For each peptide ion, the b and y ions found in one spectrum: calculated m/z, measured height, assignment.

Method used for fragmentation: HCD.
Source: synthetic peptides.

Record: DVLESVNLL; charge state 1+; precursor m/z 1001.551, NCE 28
(215.103 297) = b2+
(245.186 36) = y2+
(328.187 508) = b3+
(359.229 85) = y3+
(457.229 578) = b4+
(458.297 44) = y4+
(544.261 421) = b5+
(545.329 38) = y5+
(643.330 208) = b6+
(674.372 28) = y6+
(757.373 381) = b7+
(787.456 35) = y7+
(870.457 1000) = b8+

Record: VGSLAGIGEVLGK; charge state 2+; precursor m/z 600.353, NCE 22
(147.113 98) = y1+
(157.097 82) = b2+
(204.134 264) = y2+
(244.129 205) = b3+
(317.218 126) = y3+
(357.213 187) = b4+
(358.221 21) = y7++
(416.287 71) = y4+
(422.250 34) = y9++
(428.250 484) = b5+
(478.792 59) = y10++
(485.272 92) = b6+
(522.308 135) = y11++
(545.329 70) = y5+
(550.819 60) = y12++
(598.356 262) = b7+
(602.351 820) = y6+
(655.377 40) = b8+
(715.435 198) = y7+
(772.456 1000) = y8+
(784.420 40) = b9+
(843.493 611) = y9+
(883.488 52) = b10+
(956.578 73) = y10+
(996.572 104) = b11+
(1043.609 65) = y11+
(1100.631 85) = y12+

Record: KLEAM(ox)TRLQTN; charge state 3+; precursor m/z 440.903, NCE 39
(133.061 1000) = y1+
(234.108 129) = y2+
(242.186 122) = b2+
(371.229 105) = b3+
(423.729 238) = b7++
(442.266 167) = b4+
(480.271 108) = b8++
(544.300 61) = b9++
(589.301 21) = b5+
(690.349 37) = b6+

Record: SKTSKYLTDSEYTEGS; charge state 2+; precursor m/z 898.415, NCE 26
(106.050 71) = y1+
(163.071 49) = y2+
(216.134 356) = b2+
(292.114 209) = y3+
(317.182 133) = b3+
(393.162 429) = y4+
(404.214 72) = b4+
(532.309 294) = b5+
(556.225 222) = y5+
(620.806 169) = b11++
(685.268 40) = y6+
(695.372 237) = b6+
(702.338 309) = b12++
(752.862 512) = b13++
(772.300 110) = y7+
(790.852 33) = y14++
(808.456 379) = b7+
(817.383 1000) = b14++
(845.894 648) = b15++
(854.899 58) = y15++
(887.326 24) = y8+
(909.504 272) = b8+
(988.374 130) = y9+
(1024.531 355) = b9+
(1101.458 63) = y10+
(1111.563 108) = b10+
(1240.606 386) = b11+
(1264.522 56) = y11+
(1392.617 27) = y12+
(1403.669 432) = b12+
(1479.649 37) = y13+
(1504.717 168) = b13+
(1580.696 69) = y14+

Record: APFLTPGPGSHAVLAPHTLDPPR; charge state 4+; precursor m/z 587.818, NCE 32
(169.097 210) = b2+
(175.119 161) = y1+
(316.166 153) = b3+
(369.224 1000) = y3+
(418.225 53) = y7++
(429.250 68) = b4+
(466.751 43) = y8++
(530.297 48) = b5+
(555.634 94) = y16+++
(574.641 84) = y17+++
(597.336 47) = y5+
(606.992 380) = y18+++
(640.674 142) = y19+++
(678.369 55) = y20+++
(684.372 48) = b7+
(698.383 155) = y6+
(832.947 58) = y16++
(861.458 67) = y17++
(909.984 101) = y18++
(932.495 68) = y8+

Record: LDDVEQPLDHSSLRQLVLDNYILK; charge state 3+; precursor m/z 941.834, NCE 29
(147.113 139) = y1+
(229.118 140) = b2+
(260.197 213) = y2+
(344.145 663) = b3+
(373.281 55) = y3+
(443.214 167) = b4+
(536.344 22) = y4+
(572.256 179) = b5+
(650.387 165) = y5+
(700.315 106) = b6+
(765.414 37) = y6+
(787.967 32) = y13++
(803.397 16) = b14++
(831.483 77) = y14++
(867.426 41) = b15++
(878.498 70) = y7+
(900.012 315) = y15++
(923.968 39) = b16++
(957.526 109) = y16++
(973.503 76) = b17++
(977.567 37) = y8+
(1014.068 39) = y17++
(1025.479 14) = b9+
(1062.594 1000) = y18++
(1087.558 74) = b19++
(1126.624 129) = y19++
(1144.579 117) = b20++
(1162.537 15) = b10+
(1191.145 241) = y20++
(1226.111 127) = b21++
(1240.679 21) = y21++
(1249.570 14) = b11+
(1282.653 96) = b22++
(1298.193 35) = y22++
(1339.195 23) = b23++
(1355.706 25) = y23++

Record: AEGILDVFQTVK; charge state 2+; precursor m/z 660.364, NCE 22
(147.113 95) = y1+
(201.087 408) = b2+
(246.181 42) = y2+
(258.108 381) = b3+
(347.229 118) = y3+
(371.193 650) = b4+
(475.287 152) = y4+
(484.277 215) = b5+
(531.813 20) = y9++
(560.324 116) = y10++
(599.304 74) = b6+
(622.356 307) = y5+
(624.845 53) = y11++
(698.372 90) = b7+
(721.424 155) = y6+
(836.451 589) = y7+
(845.440 30) = b8+
(949.535 1000) = y8+
(973.499 28) = b9+
(1062.619 45) = y9+
(1074.547 11) = b10+
(1119.641 336) = y10+
(1173.615 13) = b11+
(1248.683 1) = y11+

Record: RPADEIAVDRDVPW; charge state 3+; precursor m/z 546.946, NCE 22
(205.097 16) = y1+
(254.161 4) = b2+
(285.138 7) = b5++
(302.150 520) = y2+
(325.198 1) = b3+
(341.680 25) = b6++
(377.198 45) = b7++
(394.190 1) = y6++
(401.218 3) = y3+
(426.732 10) = b8++
(440.225 7) = b4+
(443.725 13) = y7++
(479.243 9) = y8++
(484.246 1) = b9++
(535.785 1) = y9++
(562.296 8) = b10++
(569.268 70) = b5+
(619.810 178) = b11++
(669.344 1000) = b12++
(672.346 4) = y5+
(682.352 54) = b6+
(717.870 3) = b13++
(753.389 33) = b7+
(787.373 31) = y6+
(852.457 1) = b8+
(886.442 34) = y7+
(957.479 23) = y8+
(967.484 1) = b9+

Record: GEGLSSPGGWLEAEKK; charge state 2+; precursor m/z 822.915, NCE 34
(147.113 144) = y1+
(187.071 373) = b2+
(244.093 742) = b3+
(275.208 209) = y2+
(357.177 53) = b4+
(404.250 56) = y3+
(444.209 53) = b5+
(475.287 246) = y4+
(531.241 40) = b6+
(557.798 341) = y10++
(601.314 86) = y11++
(604.330 214) = y5+
(644.830 32) = y12++
(717.414 188) = y6+
(729.883 20) = y14++
(903.493 78) = y7+
(928.416 19) = b10+
(960.515 108) = y8+
(1017.536 233) = y9+
(1114.589 1000) = y10+
(1170.543 14) = b12+
(1201.621 258) = y11+
(1288.653 388) = y12+

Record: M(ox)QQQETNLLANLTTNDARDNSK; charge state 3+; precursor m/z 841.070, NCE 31
(147.113 198) = y1+
(234.145 96) = y2+
(276.101 1000) = b2+
(345.680 101) = y6++
(348.188 195) = y3+
(404.160 589) = b3+
(463.215 133) = y4+
(510.739 108) = y9++
(532.218 201) = b4+
(561.263 337) = y10++
(617.805 185) = y11++
(619.316 86) = y5+
(661.261 179) = b5+
(674.826 261) = y12++
(690.353 434) = y6+
(710.345 506) = y13++
(766.887 483) = y14++
(805.380 166) = y7+
(823.429 380) = y15++
(876.352 277) = b7+
(880.450 327) = y16++
(919.423 194) = y8+
(930.974 663) = y17++
(989.436 221) = b8+
(995.495 704) = y18++
(1020.470 453) = y9+
(1059.525 638) = y19++
(1087.511 40) = b19++
(1121.518 805) = y10+
(1123.554 469) = y20++
(1187.583 39) = y21++
(1234.602 220) = y11+
(1348.645 380) = y12+
(1419.682 419) = y13+
(1532.766 123) = y14+

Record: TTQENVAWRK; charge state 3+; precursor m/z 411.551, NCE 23
(147.113 36) = y1+
(203.103 238) = b2+
(245.150 12) = y3++
(280.669 47) = y4++
(303.214 26) = y2+
(330.203 20) = y5++
(451.746 212) = y7++
(489.293 212) = y3+
(515.775 1000) = y8++
(560.330 351) = y4+
(566.299 768) = y9++
(574.247 77) = b5+
(659.399 44) = y5+
(673.315 23) = b6+
(773.442 75) = y6+
(902.484 66) = y7+